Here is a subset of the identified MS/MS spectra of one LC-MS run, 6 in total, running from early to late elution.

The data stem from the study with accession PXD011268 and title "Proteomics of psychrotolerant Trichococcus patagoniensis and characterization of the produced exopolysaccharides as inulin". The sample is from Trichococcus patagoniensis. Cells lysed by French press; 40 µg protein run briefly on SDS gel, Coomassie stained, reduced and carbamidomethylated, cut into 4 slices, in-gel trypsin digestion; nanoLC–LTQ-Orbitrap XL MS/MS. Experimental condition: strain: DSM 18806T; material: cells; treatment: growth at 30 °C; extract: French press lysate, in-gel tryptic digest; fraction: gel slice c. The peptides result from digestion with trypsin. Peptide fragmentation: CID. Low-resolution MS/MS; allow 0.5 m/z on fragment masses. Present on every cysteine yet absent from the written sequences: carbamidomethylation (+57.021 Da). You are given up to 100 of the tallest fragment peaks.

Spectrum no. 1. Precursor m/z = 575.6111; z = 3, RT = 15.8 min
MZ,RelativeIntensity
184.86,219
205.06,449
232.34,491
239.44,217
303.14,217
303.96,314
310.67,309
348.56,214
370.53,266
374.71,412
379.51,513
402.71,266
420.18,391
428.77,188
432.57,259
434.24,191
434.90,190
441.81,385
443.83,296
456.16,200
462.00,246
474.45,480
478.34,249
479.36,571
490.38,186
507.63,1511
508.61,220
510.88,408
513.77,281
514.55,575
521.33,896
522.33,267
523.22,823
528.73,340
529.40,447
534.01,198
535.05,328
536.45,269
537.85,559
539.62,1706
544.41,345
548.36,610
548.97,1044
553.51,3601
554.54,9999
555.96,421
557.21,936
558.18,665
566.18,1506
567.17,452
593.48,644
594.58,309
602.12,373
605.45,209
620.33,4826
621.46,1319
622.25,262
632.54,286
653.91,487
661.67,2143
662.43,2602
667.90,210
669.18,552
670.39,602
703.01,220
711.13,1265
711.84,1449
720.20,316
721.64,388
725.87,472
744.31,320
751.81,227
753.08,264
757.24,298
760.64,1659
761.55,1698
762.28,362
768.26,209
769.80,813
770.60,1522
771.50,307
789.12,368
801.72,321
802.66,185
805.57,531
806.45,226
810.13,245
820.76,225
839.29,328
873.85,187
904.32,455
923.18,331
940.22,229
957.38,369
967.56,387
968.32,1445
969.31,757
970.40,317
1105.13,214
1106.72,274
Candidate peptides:
- GM[Oxidation]VVHEVAEHPSNFR, near certain, 99%
Modified residues: oxidation on M2; Error: +0.8 ppm; Bond coverage: 9 of 14
Ion assignments: b2+ 205.06, y13+++ 507.63, y4+ 523.22, b10++ 553.51, y5+ 620.33, y5+ isotope 621.46, y11++ 661.67, b6+ 669.18, y12++ 711.84, y13++ 760.64, b7+ 768.26, b8+ 839.29, y8+ 957.38, b9+ 968.32, b9+ isotope 969.31

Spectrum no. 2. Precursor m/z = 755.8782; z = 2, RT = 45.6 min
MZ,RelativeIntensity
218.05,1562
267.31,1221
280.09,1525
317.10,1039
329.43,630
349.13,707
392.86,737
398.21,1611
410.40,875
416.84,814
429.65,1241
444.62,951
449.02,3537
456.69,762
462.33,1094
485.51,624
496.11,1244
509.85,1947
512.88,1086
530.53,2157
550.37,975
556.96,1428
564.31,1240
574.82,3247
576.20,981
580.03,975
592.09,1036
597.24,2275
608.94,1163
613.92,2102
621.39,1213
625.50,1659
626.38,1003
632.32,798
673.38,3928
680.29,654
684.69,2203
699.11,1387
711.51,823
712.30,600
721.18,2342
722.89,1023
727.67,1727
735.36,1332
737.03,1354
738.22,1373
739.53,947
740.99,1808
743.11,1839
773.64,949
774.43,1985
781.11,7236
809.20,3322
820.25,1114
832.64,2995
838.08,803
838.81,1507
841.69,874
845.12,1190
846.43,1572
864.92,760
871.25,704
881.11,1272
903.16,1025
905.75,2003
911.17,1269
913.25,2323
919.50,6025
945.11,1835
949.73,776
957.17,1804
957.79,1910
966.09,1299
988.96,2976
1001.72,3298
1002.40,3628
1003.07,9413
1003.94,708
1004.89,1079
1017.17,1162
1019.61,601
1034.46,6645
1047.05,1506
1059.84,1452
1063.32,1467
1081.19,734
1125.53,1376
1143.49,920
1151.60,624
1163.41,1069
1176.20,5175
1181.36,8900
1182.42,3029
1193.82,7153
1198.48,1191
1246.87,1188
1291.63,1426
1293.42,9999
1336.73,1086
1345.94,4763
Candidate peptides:
- EAEFDFVNELVAK, near certain, 99%
Modified residues: none; Error: +4.4 ppm; Bond coverage: 7 of 12
Ion assignments: y2+ 218.05, y3+ 317.10, b5+ 592.09, y6+ 673.38, b6-H2O+ 721.18, b7-H2O+ 820.25, y8+ 919.50, y9+ 1034.46, b9-H2O+ 1063.32, b9+ 1081.19, y10+ 1181.36, y10+ isotope 1182.42, b11+ 1293.42

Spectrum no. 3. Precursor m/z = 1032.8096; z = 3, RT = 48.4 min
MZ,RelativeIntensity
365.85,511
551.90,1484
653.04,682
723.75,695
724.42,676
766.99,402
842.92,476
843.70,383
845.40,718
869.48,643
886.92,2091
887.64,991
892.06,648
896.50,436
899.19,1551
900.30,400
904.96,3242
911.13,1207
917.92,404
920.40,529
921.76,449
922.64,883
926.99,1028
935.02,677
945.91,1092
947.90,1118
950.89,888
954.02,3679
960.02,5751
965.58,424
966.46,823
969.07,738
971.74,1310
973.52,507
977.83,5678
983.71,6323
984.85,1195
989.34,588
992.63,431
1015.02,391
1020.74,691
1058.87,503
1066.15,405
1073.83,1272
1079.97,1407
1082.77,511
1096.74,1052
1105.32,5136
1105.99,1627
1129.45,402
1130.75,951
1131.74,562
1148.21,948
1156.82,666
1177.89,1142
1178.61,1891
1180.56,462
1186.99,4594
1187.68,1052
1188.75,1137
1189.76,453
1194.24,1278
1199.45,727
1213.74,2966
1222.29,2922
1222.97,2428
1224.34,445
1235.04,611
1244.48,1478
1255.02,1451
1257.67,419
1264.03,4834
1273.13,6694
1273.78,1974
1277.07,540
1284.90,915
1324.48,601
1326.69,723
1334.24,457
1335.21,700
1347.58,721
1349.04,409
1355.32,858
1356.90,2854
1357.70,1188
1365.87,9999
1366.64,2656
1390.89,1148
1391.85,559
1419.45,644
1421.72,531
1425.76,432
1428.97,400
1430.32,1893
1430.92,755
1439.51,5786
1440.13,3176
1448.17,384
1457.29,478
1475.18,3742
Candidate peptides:
- EAIDKALNEM[Oxidation]REDGTYDEIYATWFAE, very likely, 90%
Modified residues: oxidation on M10; Error: +11.7 ppm; Bond coverage: 12 of 25
Ion assignments: b15++ 845.40, y7-H2O+ 869.48, y7+ 887.64, b23+++ 911.13, b16++ 926.99, b9-H2O+ or y24+++ 966.46, y16++ 983.71, b19-H2O++ 1096.74, b19++ 1105.32, y9+ 1129.45, b20++ 1186.99, b21-H2O++ 1213.74, b21++ 1222.97, y20++ 1235.04, y10+ 1244.48, b22-H2O++ 1264.03, b22++ 1273.13, b23++ 1365.87, b24++ 1439.51, b25++ 1475.18

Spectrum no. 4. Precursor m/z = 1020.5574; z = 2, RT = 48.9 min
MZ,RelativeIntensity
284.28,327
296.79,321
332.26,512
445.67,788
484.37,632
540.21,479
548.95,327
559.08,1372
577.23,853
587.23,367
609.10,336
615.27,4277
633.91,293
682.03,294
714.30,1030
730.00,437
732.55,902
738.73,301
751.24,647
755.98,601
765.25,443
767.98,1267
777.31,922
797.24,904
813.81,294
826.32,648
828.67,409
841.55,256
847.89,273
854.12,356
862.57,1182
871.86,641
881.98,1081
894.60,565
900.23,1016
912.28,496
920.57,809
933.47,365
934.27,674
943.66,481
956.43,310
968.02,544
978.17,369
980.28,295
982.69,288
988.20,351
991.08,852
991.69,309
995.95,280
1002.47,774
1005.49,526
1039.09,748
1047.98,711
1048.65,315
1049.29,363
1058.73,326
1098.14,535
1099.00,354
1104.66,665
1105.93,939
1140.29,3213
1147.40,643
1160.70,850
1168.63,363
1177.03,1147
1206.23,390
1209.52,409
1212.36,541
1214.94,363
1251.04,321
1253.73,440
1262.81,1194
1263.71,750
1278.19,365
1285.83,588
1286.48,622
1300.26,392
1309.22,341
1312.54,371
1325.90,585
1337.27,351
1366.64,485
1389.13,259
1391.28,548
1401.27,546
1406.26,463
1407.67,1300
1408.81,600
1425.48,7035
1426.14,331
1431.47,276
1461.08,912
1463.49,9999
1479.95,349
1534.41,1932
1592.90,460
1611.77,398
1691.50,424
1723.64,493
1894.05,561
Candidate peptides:
- SISAFAPILNPTNVPWGQK, near certain, 99%
Modified residues: none; Error: +8.0 ppm; Bond coverage: 8 of 18
Ion assignments: a6+ 548.95, b6-H2O+ 559.08, b6+ 577.23, y5+ 615.27, y6+ 714.30, y13++ 732.55, y14++ 767.98, b9+ 900.23, y8-NH3+ 912.28, y17++ 920.57, y10+ 1140.29, b12+ 1212.36, y12+ 1366.64, b14-H2O+ 1407.67, b14-H2O+ isotope 1408.81, b14+ 1425.48, y13+ 1463.49, y14+ 1534.41

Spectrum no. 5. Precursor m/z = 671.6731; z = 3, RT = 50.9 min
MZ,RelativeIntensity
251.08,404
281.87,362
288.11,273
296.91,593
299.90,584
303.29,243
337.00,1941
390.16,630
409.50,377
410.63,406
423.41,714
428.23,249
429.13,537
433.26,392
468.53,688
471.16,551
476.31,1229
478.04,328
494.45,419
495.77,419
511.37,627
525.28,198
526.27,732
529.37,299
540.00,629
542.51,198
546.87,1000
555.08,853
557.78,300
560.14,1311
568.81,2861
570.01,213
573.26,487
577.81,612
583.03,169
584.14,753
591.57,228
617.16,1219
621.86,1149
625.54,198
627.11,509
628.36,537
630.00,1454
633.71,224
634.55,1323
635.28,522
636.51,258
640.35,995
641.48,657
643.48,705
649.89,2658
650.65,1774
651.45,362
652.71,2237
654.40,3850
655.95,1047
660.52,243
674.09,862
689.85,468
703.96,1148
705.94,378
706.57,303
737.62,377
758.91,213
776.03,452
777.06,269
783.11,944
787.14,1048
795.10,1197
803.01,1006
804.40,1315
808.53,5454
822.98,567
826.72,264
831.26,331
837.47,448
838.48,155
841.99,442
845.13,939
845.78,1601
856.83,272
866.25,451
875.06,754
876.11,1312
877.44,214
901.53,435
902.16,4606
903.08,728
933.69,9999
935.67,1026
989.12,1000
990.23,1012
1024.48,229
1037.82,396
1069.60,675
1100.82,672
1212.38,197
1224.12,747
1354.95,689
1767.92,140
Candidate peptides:
- M[Oxidation]KATNVESLFGLMDEAIK, near certain, 99%
Modified residues: oxidation on M1; Error: +0.8 ppm; Bond coverage: 6 of 17
Ion assignments: y5++ 288.11, b9++ 495.77, y10++ 568.81, b12++ 654.40, b15++ 841.99, y17++ 933.69

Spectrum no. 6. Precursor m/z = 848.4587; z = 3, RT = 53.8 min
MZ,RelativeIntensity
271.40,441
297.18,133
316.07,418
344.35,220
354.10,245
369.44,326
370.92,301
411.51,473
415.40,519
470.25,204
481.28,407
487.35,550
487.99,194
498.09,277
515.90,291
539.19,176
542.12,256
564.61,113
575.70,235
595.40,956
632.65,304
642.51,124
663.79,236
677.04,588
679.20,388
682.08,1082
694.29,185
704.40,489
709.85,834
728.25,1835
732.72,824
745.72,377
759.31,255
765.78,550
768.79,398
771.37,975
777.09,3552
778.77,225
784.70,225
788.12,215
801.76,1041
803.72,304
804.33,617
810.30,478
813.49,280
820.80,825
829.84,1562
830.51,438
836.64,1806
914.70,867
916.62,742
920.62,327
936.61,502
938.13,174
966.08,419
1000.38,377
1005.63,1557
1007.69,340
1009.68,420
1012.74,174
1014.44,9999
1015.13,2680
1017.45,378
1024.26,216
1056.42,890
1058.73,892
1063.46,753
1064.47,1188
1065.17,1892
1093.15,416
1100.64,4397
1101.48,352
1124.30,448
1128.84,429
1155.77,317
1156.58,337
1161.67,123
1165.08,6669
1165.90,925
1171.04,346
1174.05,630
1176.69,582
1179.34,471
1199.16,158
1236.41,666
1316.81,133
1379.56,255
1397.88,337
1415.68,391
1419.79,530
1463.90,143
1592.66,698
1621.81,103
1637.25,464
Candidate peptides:
- DVEATPVLLDAKDFDEVLKQLGK, near certain, 99%
Modified residues: none; Error: +0.5 ppm; Bond coverage: 10 of 22
Ion assignments: a3+ 316.07, b6-H2O+ 595.40, y20-H2O+++ 728.25, y21+++ 777.09, y14++ 803.72, y8+ 914.70, y16++ 916.62, y17++ 966.08, y18-H2O++ 1005.63, y18++ 1014.44, y19-H2O++ or y19-NH3++ 1056.42, y19++ 1065.17, y20++ 1100.64, y21++ 1165.08, y10+ 1176.69, y12+ 1419.79